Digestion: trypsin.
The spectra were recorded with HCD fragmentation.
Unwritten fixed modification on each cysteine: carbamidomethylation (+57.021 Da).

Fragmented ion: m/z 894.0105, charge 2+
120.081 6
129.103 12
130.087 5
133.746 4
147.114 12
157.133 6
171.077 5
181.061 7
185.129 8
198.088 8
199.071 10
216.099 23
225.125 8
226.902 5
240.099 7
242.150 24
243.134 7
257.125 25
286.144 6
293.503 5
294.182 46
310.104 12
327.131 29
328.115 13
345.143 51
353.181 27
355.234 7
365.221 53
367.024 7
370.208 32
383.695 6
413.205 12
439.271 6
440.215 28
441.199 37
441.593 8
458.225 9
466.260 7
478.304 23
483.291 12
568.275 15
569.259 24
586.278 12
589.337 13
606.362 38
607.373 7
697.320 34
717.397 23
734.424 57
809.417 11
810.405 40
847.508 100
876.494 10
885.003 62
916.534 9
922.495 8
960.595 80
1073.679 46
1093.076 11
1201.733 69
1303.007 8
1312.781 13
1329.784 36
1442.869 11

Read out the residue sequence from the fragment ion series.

From precursor m/z 894.0105 and charge 2+, the neutral mass comes to 1786.006 Da.

y series, read from the C-terminus, beginning at water plus a proton (19.018):
y1 147.114: +128.096 = K
y2 294.182: +147.068 = F
y3 365.221: +71.039 = A
y4 478.304: +113.083 = L/I
y5 606.362: +128.058 = Q
y6 734.424: +128.062 = Q
y7 847.508: +113.084 = L/I
y8 960.595: +113.087 = L/I
y9 1073.679: +113.084 = L/I
y10 1201.733: +128.054 = Q
y11 1329.784: +128.051 = Q
y12 1442.869: +113.085 = L/I
Last y ion to MH+: 344.14 = residues not identified by this step

b ions: N-terminus first, starting mass one proton (1.007):
b2 216.099: +215.092 = a gap that could be N + T, or Q + S
b3 345.143: +129.044 = E
b4 458.225: +113.082 = L/I
b5 586.278: +128.053 = Q

Putting the steps together: {215.092}ELQQLLLQQLAFK. This is not a full sequence. L = Leu or Ile.

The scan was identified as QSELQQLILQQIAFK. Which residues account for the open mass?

The gap of 215.092 is QS, calculated 215.091.
Peptide mass: 1785.999 Da (calculated).

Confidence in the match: high, 99%
Ions assigned: 147.114 is y1+ +K | 294.182 is y2+ +F | 365.221 is y3+ +A | 478.304 is y4+ +I | 606.362 is y5+ +Q | 734.424 is y6+ +Q | 847.508 is y7+ +L | 960.595 is y8+ +I | 1073.679 is y9+ +L | 1201.733 is y10+ +Q | 1329.784 is y11+ +Q | 1442.869 is y12+ +L | 216.099 is b2+ +QS | 345.143 is b3+ +E | 458.225 is b4+ +L | 586.278 is b5+ +Q | 129.103 is y1-H2O+ | 130.087 is y1-NH3+ | 589.337 is y5-NH3+ | 717.397 is y6-NH3+ | 1312.781 is y11-NH3+ | 198.088 is b2-H2O+ | 199.071 is b2-NH3+ | 327.131 is b3-H2O+ | 328.115 is b3-NH3+ | 440.215 is b4-H2O+ | 441.199 is b4-NH3+ | 568.275 is b5-H2O+ | 569.259 is b5-NH3+ | 697.320 is b6-NH3+ | 809.417 is b7-H2O+ | 810.405 is b7-NH3+ | 922.495 is b8-H2O+ | 885.003 is precursor-H2O++ | 157.133 is int IA-CO | 185.129 is int IA | 225.125 is int EL-H2O | 242.150 is int LQ | 243.134 is int EL | 257.125 is int QQ | 355.234 is int QLI | 370.208 is int LQQ | 483.291 is int LQQL | 120.081 is immonium F